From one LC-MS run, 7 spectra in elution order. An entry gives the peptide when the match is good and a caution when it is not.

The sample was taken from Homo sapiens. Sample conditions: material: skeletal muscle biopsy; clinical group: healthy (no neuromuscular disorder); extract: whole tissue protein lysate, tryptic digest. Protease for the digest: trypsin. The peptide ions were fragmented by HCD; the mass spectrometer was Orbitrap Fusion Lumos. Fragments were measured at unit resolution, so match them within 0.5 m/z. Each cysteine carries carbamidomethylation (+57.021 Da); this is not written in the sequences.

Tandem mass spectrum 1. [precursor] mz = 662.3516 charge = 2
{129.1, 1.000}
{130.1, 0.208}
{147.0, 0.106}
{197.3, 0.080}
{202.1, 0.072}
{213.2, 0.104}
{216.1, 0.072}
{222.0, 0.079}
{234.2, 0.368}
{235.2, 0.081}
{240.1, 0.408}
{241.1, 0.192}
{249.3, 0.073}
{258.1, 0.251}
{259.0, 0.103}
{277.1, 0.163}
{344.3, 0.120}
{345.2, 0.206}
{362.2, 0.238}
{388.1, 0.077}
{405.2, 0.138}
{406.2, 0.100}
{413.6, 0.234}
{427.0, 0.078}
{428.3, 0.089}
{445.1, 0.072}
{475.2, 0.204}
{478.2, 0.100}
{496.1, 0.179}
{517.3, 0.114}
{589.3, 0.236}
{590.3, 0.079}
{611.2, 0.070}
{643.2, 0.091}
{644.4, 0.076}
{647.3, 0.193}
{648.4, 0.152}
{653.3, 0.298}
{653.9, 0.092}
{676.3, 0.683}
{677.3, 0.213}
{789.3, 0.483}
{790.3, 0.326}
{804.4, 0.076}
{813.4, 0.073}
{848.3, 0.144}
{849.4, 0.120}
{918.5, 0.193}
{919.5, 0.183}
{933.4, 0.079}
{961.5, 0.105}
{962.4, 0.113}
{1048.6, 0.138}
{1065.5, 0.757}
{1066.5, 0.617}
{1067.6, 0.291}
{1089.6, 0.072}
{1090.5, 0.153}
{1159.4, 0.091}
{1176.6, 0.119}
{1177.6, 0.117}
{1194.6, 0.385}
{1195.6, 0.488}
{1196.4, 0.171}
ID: KEFEISNLQSK with an M+1 precursor
Assignment confidence: near certain
Lower-ranked matches: none
Calculated monoisotopic mass: 1321.6878 Da
Organism: Homo sapiens
Observed mass: 1322.689 Da (M+1 peak)
Order not shown by the fragments: none
What each peak is: y1-H2O (129.1) | y1 (147.0) | y2-H2O (216.1) | y2 (234.2) | b2-H2O (240.1) | b2 (258.1) | y3-NH3 (345.2) | y3 (362.2) | b3-NH3 (388.1) | b3 (405.2) | y4 (475.2) | b4-NH3 (517.3) | y5 (589.3) | y5 isotope (590.3) | b5 (647.3) | y6 (676.3) | y6 isotope (677.3) | y7 (789.3) | b7 (848.3) | y8 (918.5) | a8 (933.4) | b8 (961.5) | y9 (1065.5) | y9 isotope (1066.5) | b9 (1089.6) | b10 (1176.6) | y10 (1194.6)

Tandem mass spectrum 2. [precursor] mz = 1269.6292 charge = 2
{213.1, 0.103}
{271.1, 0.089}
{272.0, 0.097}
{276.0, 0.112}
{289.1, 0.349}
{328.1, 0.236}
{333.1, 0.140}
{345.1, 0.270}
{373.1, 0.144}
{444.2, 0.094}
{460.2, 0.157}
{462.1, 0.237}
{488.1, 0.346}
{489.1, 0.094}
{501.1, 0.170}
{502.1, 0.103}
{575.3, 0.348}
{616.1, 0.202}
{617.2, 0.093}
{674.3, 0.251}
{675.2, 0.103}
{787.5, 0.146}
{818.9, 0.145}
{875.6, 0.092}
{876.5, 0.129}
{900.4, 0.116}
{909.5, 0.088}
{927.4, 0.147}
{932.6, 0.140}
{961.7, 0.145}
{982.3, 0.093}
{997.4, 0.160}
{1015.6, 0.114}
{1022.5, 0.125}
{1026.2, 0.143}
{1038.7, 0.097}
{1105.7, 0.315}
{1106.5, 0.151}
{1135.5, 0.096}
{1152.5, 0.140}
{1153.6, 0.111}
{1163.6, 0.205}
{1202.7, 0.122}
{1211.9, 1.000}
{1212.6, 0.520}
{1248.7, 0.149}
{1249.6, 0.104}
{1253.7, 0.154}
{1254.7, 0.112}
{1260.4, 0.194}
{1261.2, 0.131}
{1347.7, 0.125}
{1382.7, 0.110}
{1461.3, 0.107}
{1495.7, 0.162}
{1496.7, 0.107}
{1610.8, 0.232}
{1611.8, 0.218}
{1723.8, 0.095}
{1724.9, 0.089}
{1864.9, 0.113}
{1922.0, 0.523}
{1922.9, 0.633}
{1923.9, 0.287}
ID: DPDCKPTIDLETHDIIVIEGEK with an M+1 precursor
Assignment confidence: near certain
Lower-ranked matches: none
Calculated monoisotopic mass: 2536.2367 Da
Organism: Homo sapiens
Observed mass: 2537.244 Da (M+1 peak)
Order not shown by the fragments: P6-T7, E21-K22
What each peak is: b2 (213.1) | y2 (276.0) | b3 (328.1) | y3 (333.1) | y4-H2O (444.2) | a4 (460.2) | y4 (462.1) | b4 (488.1) | b4 isotope (489.1) | y5 (575.3) | b5 (616.1) | b5 isotope (617.2) | y6 (674.3) | y6 isotope (675.2) | y7 (787.5) | y8 (900.4) | b8-H2O (909.5) | b8 (927.4) | b16^2+ (932.6) | y17^2+ (961.7) | y9 (1015.6) | b18^2+ (1038.7) | y19^2+ (1105.7) | y10-NH3 (1135.5) | y10 (1152.5) | y10 isotope (1153.6) | y21-H2O^2+ (1202.7) | y21^2+ (1211.9) | y11 (1253.7) | y11 isotope (1254.7) | parent-H2O^2+ (1260.4) | y12 (1382.7) | y13 (1495.7) | y13 isotope (1496.7) | y14 (1610.8) | y14 isotope (1611.8) | y15 (1723.8) | y15 isotope (1724.9) | y17 (1922.0) | y17 isotope (1922.9)

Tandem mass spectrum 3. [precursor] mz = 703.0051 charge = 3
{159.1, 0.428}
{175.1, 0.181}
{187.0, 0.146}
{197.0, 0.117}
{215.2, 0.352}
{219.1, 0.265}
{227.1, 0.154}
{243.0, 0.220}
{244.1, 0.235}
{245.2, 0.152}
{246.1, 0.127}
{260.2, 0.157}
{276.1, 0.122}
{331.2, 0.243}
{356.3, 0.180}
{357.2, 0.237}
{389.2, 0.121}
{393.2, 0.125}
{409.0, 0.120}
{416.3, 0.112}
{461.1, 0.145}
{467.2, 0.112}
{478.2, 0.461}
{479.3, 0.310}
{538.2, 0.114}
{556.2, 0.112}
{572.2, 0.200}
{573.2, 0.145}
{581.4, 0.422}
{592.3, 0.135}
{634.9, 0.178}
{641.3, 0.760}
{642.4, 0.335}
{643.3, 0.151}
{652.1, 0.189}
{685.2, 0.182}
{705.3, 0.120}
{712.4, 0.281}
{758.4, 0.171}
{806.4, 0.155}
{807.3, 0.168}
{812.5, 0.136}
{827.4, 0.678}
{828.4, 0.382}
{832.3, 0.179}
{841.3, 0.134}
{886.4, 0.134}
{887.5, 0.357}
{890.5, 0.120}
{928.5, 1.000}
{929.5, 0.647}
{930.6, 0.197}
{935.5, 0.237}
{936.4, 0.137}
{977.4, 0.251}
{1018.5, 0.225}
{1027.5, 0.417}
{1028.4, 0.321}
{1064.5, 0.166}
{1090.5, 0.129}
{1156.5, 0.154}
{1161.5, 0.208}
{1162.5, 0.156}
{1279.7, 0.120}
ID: IENYDQSTQVTWYFGVR with an M+1 precursor
Assignment confidence: near certain
Lower-ranked matches: none
Calculated monoisotopic mass: 2104.9854 Da
Organism: Homo sapiens
Observed mass: 2105.993 Da (M+1 peak)
Order not shown by the fragments: I1-E2, Y4-Q9, G15-V16
What each peak is: imm W (159.1) | y1 (175.1) | a2 (215.2) | b2 (243.0) | y3 (331.2) | b3 (357.2) | b8-H2O^2+ (467.2) | y4 (478.2) | y5 (641.3) | y5 isotope (642.4) | y6 (827.4) | y6 isotope (828.4) | b7-H2O (832.3) | y7 (928.5) | y7 isotope (929.5) | y8 (1027.5) | y8 isotope (1028.4) | b10-NH3 (1161.5) | b10-NH3 isotope (1162.5) | b11 (1279.7)

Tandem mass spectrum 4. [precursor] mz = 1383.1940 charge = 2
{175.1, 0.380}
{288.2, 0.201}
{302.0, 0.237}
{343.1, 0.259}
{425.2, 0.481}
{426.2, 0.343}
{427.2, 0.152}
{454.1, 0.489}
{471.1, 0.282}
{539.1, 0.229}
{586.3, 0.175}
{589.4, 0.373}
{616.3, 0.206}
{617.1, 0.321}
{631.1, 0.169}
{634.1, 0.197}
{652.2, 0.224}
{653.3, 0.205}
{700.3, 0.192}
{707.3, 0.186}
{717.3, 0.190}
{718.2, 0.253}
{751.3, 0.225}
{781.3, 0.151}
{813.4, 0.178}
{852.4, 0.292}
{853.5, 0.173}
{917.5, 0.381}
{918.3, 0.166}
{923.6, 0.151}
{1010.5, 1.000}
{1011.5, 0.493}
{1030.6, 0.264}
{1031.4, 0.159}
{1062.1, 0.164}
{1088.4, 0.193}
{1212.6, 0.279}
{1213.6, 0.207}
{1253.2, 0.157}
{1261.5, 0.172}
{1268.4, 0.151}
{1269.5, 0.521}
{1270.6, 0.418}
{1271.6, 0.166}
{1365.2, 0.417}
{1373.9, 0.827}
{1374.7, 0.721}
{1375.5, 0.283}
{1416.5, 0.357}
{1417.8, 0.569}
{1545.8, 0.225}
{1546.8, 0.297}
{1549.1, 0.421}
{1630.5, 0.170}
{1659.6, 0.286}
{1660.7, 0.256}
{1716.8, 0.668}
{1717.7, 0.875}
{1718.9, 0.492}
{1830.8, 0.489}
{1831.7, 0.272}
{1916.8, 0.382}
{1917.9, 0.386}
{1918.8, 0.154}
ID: QDGGLYTLSLGNEFGSDSATVNIHIR with an M+1 precursor
Assignment confidence: likely
Lower-ranked matches: QDGGLYTLSLGN[Deamidated]EFGSDSATVNIHIR - long shot
Organism: Homo sapiens
Observed mass: 2764.373 Da (M+1 peak)
What each peak is, taking the likeliest candidate: y1 (175.1) | y2 (288.2) | y3 (425.2) | b5-NH3 (454.1) | b5 (471.1) | b6-H2O (616.3) | b6-NH3 (617.1) | b6 (634.1) | y5 (652.2) | a7 (707.3) | b7-H2O (717.3) | b7-NH3 (718.2) | y6 (751.3) | y7 (852.4) | y7 isotope (853.5) | b9-H2O (917.5) | y8 (923.6) | y9 (1010.5) | y9 isotope (1011.5) | b11-NH3 (1088.4) | y11 (1212.6) | y11 isotope (1213.6) | y12 (1269.5) | y12 isotope (1270.6) | parent-H2O^2+ (1373.9) | y13 (1416.5) | y14 (1545.8) | y15 (1659.6) | y15 isotope (1660.7) | y16 (1716.8) | y16 isotope (1717.7) | y18 (1916.8) | y18 isotope (1917.9)

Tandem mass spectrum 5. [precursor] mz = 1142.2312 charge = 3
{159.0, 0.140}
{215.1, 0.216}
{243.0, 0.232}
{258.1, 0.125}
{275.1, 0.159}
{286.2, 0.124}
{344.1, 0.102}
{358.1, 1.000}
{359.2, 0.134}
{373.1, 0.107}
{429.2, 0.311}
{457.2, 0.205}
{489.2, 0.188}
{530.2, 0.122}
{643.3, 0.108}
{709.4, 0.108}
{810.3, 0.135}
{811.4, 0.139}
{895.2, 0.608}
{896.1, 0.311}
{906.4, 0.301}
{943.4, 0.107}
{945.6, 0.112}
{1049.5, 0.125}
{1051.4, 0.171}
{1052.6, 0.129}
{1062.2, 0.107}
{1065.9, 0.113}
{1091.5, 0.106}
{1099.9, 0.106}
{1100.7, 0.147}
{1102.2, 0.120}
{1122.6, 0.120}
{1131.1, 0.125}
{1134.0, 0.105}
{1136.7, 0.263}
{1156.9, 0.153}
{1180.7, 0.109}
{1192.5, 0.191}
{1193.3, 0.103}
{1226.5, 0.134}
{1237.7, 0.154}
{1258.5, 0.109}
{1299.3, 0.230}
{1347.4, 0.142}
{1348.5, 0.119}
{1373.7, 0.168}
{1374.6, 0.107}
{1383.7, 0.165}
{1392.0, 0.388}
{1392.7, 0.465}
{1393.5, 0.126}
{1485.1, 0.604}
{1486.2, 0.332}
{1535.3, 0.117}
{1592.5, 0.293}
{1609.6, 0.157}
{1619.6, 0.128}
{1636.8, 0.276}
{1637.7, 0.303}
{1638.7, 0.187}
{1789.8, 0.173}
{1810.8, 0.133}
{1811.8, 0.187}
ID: no reliable match
Observed mass: 3423.672 Da

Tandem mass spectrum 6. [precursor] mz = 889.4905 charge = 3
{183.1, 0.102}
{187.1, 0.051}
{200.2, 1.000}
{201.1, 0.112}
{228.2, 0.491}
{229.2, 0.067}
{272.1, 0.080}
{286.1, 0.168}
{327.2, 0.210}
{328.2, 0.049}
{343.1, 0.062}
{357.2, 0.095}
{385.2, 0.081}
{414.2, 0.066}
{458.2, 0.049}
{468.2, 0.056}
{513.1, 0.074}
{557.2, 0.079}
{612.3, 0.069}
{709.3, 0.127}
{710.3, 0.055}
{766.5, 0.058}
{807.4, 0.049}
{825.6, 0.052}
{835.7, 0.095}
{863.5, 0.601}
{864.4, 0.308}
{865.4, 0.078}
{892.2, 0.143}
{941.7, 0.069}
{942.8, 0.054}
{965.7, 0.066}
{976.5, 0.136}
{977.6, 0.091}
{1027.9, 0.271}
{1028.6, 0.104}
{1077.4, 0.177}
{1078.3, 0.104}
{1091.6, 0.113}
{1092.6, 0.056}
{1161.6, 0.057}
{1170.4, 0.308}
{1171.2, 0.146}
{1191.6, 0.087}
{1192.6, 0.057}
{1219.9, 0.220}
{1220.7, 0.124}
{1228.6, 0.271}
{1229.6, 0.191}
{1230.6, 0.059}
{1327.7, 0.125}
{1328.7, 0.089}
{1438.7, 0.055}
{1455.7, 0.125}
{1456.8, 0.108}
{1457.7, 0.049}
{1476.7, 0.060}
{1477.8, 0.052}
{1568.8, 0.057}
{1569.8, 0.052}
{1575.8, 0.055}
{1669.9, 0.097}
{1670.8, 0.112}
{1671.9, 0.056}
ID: NIVGEVGDVITIQVHDIPGPPTGPIK with an M+1 precursor
Assignment confidence: very likely
Lower-ranked matches: none
Calculated monoisotopic mass: 2664.4487 Da
Organism: Homo sapiens
Observed mass: 2665.450 Da (M+1 peak)
Order not shown by the fragments: N1-I2, G4-E5, V6-V9, P20-T22, P24-K26
What each peak is: a2 (200.2) | b2 (228.2) | b3 (327.2) | y3 (357.2) | y4 (414.2) | b5 (513.1) | y16^3+ (557.2) | y7 (709.3) | y7 isotope (710.3) | y8 (766.5) | y16^2+ (835.7) | y9 (863.5) | y9 isotope (864.4) | y17^2+ (892.2) | y10 (976.5) | y10 isotope (977.6) | y20^2+ or b20^2+ (1027.9) | y21^2+ (1077.4) | y11 (1091.6) | y11 isotope (1092.6) | y23^2+ (1170.4) | y24^2+ (1219.9) | y12 (1228.6) | y12 isotope (1229.6) | y13 (1327.7) | y13 isotope (1328.7) | y14-NH3 (1438.7) | y14 (1455.7) | y14 isotope (1456.8) | y15 (1568.8) | y15 isotope (1569.8) | y16 (1669.9) | y16 isotope (1670.8)

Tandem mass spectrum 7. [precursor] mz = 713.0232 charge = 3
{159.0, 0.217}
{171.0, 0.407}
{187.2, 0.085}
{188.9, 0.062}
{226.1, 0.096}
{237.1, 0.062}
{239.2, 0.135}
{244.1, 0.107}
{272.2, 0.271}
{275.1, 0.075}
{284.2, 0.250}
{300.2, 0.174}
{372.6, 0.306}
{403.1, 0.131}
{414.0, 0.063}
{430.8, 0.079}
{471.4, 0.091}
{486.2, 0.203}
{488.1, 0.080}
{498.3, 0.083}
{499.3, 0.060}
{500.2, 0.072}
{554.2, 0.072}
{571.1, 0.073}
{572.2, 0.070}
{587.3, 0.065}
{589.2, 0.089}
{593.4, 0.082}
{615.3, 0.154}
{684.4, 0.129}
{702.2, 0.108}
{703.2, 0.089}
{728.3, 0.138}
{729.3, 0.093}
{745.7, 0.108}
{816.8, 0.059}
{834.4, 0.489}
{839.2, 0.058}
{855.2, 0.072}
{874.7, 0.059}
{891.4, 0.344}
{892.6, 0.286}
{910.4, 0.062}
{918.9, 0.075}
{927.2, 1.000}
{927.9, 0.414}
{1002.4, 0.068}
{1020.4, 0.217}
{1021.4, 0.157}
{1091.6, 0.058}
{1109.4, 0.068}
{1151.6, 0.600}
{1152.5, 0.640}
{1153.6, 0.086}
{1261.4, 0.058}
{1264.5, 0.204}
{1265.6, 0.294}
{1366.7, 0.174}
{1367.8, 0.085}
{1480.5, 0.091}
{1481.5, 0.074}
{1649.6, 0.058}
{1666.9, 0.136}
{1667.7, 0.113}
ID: no reliable match
Observed mass: 2136.048 Da